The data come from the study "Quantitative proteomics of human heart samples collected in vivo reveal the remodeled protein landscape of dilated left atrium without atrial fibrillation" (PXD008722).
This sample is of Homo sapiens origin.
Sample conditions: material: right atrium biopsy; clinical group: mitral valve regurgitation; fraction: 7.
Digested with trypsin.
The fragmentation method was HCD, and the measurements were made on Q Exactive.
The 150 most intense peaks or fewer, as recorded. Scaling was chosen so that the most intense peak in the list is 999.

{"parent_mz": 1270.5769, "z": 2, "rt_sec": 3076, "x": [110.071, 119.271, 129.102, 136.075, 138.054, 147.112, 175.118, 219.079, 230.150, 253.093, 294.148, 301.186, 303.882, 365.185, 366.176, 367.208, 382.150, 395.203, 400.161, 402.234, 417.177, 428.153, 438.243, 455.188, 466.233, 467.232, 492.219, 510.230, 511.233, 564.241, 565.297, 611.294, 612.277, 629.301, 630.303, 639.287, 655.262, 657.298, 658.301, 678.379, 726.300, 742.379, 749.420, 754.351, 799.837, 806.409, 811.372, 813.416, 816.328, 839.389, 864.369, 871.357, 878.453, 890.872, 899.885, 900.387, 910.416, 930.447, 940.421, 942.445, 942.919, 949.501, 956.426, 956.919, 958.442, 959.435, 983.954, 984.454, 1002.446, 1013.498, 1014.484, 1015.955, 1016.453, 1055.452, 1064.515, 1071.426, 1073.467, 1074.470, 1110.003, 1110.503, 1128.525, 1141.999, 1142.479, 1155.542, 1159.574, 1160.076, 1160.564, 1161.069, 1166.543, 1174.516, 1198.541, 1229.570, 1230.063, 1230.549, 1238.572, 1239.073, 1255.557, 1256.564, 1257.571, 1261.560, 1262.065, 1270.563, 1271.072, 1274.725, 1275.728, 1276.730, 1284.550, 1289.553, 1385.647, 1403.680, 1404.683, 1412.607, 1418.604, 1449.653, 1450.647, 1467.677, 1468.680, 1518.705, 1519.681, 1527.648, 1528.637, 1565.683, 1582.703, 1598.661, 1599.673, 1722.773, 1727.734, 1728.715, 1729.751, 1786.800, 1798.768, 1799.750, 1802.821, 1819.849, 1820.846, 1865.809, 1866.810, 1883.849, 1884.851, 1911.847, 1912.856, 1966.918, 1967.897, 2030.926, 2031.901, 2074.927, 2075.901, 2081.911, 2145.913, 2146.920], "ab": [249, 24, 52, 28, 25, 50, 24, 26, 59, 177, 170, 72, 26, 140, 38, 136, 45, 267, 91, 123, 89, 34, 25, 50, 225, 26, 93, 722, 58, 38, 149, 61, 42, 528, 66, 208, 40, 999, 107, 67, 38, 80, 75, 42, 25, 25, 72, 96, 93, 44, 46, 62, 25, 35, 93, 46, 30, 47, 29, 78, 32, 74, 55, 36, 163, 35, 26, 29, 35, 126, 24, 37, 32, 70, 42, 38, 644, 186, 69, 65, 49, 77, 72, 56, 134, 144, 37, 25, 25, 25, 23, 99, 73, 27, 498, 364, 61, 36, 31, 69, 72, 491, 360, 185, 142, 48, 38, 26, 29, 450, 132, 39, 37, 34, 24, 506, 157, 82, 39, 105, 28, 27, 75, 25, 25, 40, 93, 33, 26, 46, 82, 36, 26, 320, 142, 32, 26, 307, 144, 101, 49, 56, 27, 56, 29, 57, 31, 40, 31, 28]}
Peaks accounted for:
mz,ion
147.112,y1 +K
294.148,y2 +M(ox)
365.185,y3 +A
466.233,y4 +T
629.301,y5 +Y
742.379,y6 +L
813.416,y7 +A
1013.498,y9 +AE
1128.525,y10 +D
1467.677,y13 +PNQ
1582.703,y14 +D
1786.800,y16 +GF
1883.849,y17 +P
2030.926,y18 +F
1015.955,y18^2
1141.999,y20^2 +HD
1198.541,y21^2 +I
395.203,b4
510.230,b5 +D
657.298,b6 +F
754.351,b7 +P
811.372,b8 +G
958.442,b9 +F
1073.467,b10 +D
1527.648,b14
1727.734,b16 +AE
864.369,b16^2
1798.768,b17 +A
899.885,b17^2
1911.847,b18 +L
956.426,b18^2
2074.927,b19 +Y
129.102,y1-18
301.186,y3-64
402.234,y4-64
565.297,y5-64
678.379,y6-64
749.420,y7-64
949.501,y9-64
1238.572,y11-18
1403.680,y13-64
1449.653,y13-18
1518.705,y14-64
1565.683,y14-17
1819.849,y17-64
1966.918,y18-64
1110.003,y20-64^2
1166.543,y21-64^2
492.219,b5-18
639.287,b6-18
940.421,b9-18
1055.452,b10-18
230.150,a3
367.208,a4
930.447,a9
1261.560,precursor-18^2
219.079,int(AM(ox))
253.093,int(HD)
366.176,int(IHD)
400.161,int(HDF)
417.177,int(DFPG)
455.188,int(DPNQ)
110.071,immonium H
136.075,immonium Y
467.232,y4 iso1
511.233,b5 iso1
630.303,y5 iso1
658.301,b6 iso1
900.387,b17^2 iso1
1016.453,y18^2 iso1
1074.470,b10 iso1
1110.503,y20-64^2 iso1
1262.065,precursor-18^2 iso1
1404.683,y13-64 iso1
1450.647,y13-18 iso1
1468.680,y13 iso1
1820.846,y17-64 iso1
1884.851,y17 iso1
1912.856,b18 iso1
Putative peptide: GSIHDFPGFDPNQDAEALYTAM(ox)K
ID confidence: 99%
Also possible: none close
Calculated mass: 2539.1326 Da; Mass error: +2.6 ppm; Protein: Annexin A6 (ANXA6, P08133); Residues: 12-34; Neutral mass: 2539.139 Da